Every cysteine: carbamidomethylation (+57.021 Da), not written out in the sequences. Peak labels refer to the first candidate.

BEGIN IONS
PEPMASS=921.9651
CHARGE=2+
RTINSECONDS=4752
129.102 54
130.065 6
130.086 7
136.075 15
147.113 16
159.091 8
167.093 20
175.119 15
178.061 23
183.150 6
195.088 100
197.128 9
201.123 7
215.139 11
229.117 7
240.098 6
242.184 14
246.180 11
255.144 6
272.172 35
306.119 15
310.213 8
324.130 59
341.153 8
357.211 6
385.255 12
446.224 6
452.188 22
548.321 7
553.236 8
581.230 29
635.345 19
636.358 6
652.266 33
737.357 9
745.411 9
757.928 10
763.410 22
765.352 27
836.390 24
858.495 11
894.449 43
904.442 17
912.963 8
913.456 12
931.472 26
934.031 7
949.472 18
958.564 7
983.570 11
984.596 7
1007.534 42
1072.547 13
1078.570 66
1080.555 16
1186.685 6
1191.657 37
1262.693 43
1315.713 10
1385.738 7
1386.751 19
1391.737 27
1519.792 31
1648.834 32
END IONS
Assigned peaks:
175.119 y1 +R
272.172 y2 +P
385.255 y3 +L
548.321 y4 +Y
635.345 y5 +S
763.410 y6 +Q
894.449 y7 +M
1007.534 y8 +L
1078.570 y9 +A
1191.657 y10 +L
1262.693 y11 +A
1391.737 y12 +E
1519.792 y13 +Q
1648.834 y14 +E
195.088 b2 +GH
324.130 b3 +E
452.188 b4 +Q
581.230 b5 +E
652.266 b6 +A
765.352 b7 +L
836.390 b8 +A
949.472 b9 +L
255.144 y2-NH3
306.119 b3-H2O
167.093 a2
553.236 a5
737.357 a7
912.963 parent-H2O++
913.456 parent-NH3++
136.075 Imm-Y
Best match: GHEQEALALMQSYLPR (near certain, 99%)
Mods: none
Formula: C80H127N23O25S
Monoisotopic mass: 1841.9094 Da
Error: +3.4 ppm
Source protein: 26S proteasome non-ATPase regulatory subunit 1 (100114985, A0A7M7LUF2)
Residues: 432-447
Organism: Nasonia vitripennis
Order not fixed by the main ion series: G1-H2

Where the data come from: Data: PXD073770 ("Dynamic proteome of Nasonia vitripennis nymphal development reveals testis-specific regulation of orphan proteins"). Source organism: Nasonia vitripennis. Proteomic profiling of heads, legs and testes of Nasonia vitripennis males across four successive pupal stages (white, red-eyed white, bicolor, black nymph), with a focus on testis differentiation. Each tissue and stage was sampled as three independent pools of 64 wasps. The digesting enzyme was trypsin. MS instrument: Q Exactive HF.